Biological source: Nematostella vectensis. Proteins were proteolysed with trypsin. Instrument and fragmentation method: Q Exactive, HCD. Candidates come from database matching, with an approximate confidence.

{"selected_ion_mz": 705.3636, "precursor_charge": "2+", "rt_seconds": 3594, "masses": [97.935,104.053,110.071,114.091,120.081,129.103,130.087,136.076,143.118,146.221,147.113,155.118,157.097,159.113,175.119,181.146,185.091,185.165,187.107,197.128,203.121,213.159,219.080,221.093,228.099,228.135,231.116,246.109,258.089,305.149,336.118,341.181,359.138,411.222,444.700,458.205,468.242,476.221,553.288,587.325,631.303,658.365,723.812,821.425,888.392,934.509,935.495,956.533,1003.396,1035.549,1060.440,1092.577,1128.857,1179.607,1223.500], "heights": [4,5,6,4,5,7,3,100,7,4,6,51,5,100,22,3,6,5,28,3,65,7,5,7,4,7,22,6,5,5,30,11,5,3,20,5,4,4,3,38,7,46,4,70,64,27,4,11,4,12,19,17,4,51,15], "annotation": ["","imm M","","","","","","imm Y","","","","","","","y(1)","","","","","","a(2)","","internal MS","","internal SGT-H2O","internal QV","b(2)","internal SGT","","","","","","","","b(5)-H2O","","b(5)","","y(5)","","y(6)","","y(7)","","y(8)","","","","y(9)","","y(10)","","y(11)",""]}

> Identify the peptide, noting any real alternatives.
1. VMSGTLYAGQQVR, 99%